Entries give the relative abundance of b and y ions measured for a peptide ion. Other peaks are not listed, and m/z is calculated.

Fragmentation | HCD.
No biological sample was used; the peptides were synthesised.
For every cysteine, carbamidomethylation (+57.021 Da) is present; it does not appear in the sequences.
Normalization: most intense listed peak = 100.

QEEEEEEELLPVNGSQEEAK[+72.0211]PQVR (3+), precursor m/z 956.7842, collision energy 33
175.119 26 y1
258.108 100 b2
387.151 57 b3
516.194 24 b4
645.236 19 b5
774.279 28 b6
862.452 15 y15++
903.321 13 b7
1185.527 55 b20++

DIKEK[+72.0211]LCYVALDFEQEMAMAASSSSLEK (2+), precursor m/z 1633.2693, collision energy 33
147.113 9 y1
229.118 17 b2
476.271 15 y4
486.256 100 b4
563.304 16 y5
650.336 23 y6
737.368 73 y7
808.405 42 y8
879.442 46 y9

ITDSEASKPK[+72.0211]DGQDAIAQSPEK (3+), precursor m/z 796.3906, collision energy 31
147.113 12 y1
215.139 63 b2
276.155 2 y2
330.166 21 b3
330.172 21 y6++
373.208 24 y3
417.198 10 b4
460.240 33 y4
465.232 9 b9++
546.241 6 b5
588.299 5 y5
617.278 7 b6
651.315 5 b12++
659.336 40 y6
729.857 2 y13++
772.420 12 y7
772.857 7 b14++
778.384 100 y14++
808.376 2 b15++
832.405 1 b8
842.431 7 y15++
843.457 24 y8
885.947 18 y16++
921.466 30 y17++
929.457 2 b9
958.484 21 y9
985.987 15 y18++
1029.503 13 y19++
1056.508 3 b20++
1087.016 34 y20++
1137.540 14 y21++
1143.564 15 y11
1244.600 1 b11
1258.591 4 y12
1555.760 21 y14
1615.745 1 b15

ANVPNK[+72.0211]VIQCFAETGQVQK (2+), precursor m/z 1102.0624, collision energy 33
147.113 25 y1
186.087 100 b2
275.171 25 y2
374.240 21 y3
502.298 18 y4
559.320 39 y5
660.367 61 y6
795.436 23 b7
860.447 59 y8
1007.516 29 y9

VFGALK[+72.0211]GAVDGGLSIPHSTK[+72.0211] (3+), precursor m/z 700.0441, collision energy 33
110.071 9 y1++
247.144 10 b2
304.166 15 b3
321.166 5 y5++
373.216 3 b7++
375.203 11 b4
407.214 14 y3
544.273 10 y4
641.325 94 y5
688.403 7 b6
705.865 4 y14++
754.409 5 y6
805.923 6 y15++
816.461 7 b8
841.441 19 y7
846.459 100 b17++
954.525 5 y8
1011.547 4 y9
1068.568 16 y10
1144.600 4 b12
1183.595 22 y11
1282.664 7 y12
1410.722 13 y14

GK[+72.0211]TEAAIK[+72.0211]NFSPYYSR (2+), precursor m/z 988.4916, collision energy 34
175.119 25 y1
258.145 44 b2
262.151 23 y2
359.193 30 b3
425.214 12 y3
488.235 6 b4
559.272 9 b5
588.278 8 y4
630.309 16 b6
685.330 72 y5
743.393 6 b7
772.362 57 y6
919.431 32 y7
943.509 4 b8
1033.474 72 y8
1233.590 100 y9
1346.674 69 y10
1417.711 60 y11
1488.748 38 y12
1617.791 17 y13
1718.838 12 y14

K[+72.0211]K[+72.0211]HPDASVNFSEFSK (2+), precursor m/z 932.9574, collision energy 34
147.113 37 y1
234.145 47 y2
381.213 35 y3
401.239 49 b2
504.261 3 b8++
510.256 16 y4
538.298 89 b3
561.283 17 b9++
597.288 20 y5
634.817 6 b10++
635.351 31 b4
664.312 6 y12++
732.841 20 y13++
744.356 13 y6
750.378 9 b5
821.415 10 b6
858.399 21 y7
908.447 4 b7
1007.516 13 b8
1044.500 10 y9
1115.537 15 y10
1121.559 18 b9
1230.564 16 y11
1268.627 8 b10
1327.616 100 y12
1355.659 7 b11
1464.675 23 y13
1484.702 14 b12
1631.770 6 b13

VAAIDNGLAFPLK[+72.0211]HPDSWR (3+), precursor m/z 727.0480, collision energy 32
171.113 100 b2
175.119 33 y1
242.150 98 b3
361.198 7 y2
448.230 22 y3
470.261 4 b5
499.246 16 y7++
555.788 2 y8++
584.304 1 b6
604.315 75 y9++
660.310 61 y5
677.849 21 y10++
713.367 17 y11++
754.409 3 b8
769.909 5 y12++
797.369 28 y6
798.420 38 y13++
855.442 8 y14++
912.955 16 y15++
997.485 4 y7
1005.016 5 y17++
1110.569 7 y8
1207.622 76 y9
1354.690 11 y10
1425.727 13 y11
1538.811 1 y12
1595.833 2 y13